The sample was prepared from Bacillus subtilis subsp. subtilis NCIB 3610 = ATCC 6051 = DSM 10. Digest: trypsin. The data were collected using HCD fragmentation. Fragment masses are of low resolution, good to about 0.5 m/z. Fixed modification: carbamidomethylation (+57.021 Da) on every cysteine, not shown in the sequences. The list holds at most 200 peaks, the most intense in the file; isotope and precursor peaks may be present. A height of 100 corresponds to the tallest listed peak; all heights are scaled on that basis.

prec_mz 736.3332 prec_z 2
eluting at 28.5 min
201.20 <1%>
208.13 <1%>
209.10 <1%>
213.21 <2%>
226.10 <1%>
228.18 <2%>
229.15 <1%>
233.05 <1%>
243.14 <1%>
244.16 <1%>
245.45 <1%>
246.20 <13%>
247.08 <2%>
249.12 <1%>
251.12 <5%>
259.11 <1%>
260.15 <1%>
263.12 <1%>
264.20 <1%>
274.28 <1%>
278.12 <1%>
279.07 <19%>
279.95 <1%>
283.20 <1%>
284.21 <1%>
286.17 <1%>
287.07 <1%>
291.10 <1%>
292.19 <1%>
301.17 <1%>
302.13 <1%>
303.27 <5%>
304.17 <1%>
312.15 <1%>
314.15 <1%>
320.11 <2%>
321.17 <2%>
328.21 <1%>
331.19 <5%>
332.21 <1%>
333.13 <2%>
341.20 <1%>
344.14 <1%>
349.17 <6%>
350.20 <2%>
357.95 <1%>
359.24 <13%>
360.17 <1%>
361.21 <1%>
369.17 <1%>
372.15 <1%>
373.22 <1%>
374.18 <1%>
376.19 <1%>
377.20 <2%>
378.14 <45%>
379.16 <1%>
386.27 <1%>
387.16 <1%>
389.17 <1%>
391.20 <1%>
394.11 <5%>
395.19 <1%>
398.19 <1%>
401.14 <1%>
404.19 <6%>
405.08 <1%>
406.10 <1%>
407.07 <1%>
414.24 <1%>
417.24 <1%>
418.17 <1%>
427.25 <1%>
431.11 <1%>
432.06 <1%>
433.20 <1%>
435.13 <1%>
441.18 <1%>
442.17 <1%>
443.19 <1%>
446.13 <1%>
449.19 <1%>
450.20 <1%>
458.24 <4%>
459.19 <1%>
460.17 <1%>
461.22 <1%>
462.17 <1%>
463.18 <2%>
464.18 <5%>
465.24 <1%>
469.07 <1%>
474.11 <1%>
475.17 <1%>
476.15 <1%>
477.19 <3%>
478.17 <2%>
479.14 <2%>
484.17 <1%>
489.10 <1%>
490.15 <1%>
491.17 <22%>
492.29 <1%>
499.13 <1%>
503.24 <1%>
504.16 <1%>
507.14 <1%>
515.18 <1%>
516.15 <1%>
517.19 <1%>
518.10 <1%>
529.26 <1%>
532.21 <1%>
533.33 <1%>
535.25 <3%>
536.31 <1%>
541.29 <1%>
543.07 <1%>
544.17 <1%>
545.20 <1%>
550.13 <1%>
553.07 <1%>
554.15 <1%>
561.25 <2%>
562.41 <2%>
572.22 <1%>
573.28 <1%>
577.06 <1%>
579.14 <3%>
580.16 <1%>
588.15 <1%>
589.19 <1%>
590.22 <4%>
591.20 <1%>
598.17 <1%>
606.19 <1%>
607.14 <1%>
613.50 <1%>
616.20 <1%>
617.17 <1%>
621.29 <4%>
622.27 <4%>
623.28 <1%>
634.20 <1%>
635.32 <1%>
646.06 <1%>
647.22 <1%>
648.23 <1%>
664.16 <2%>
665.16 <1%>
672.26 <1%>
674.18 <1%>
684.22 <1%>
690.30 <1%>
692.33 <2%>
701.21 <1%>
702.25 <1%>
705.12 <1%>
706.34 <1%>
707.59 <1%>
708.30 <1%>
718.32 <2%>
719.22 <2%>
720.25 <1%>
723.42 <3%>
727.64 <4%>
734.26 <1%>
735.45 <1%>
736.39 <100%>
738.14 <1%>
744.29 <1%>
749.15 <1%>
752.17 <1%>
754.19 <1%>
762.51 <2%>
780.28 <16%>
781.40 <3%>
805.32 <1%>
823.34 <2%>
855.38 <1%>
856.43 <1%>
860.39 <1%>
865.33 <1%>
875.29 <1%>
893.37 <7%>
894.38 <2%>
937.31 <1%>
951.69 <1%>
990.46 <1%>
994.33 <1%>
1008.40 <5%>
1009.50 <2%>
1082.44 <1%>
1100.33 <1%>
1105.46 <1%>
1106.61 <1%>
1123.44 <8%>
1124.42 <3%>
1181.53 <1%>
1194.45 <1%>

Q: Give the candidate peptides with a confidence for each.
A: KNENMTFEEAMK
Certainty: confident

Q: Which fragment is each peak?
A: 378.14 (y6 2+), 1123.44 (b9), 349.17 (y3), 331.19 (y3-H2O), 590.22 (y5-NH3), 458.24 (a4), 727.64 (parent-H2O 2+), 1124.42 (b9 isotope), 350.20 (y3 isotope), 718.32 (b6), 855.38 (y7), 460.17 (y4-H2O), 278.12 (y2), 226.10 (b2-NH3), 856.43 (y7 isotope), 591.20 (y5-NH3 isotope)

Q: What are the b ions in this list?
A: b6 and b9.

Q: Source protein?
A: Exodeoxyribonuclease 7 small subunit (xseB, P54522), residues 6 to 17.

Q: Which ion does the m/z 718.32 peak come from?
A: m/z 718.32 is labelled b6, which refers to the first 6 residues (KNENMT), charge 1+.

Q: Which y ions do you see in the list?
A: y2, y3, y6 and y7.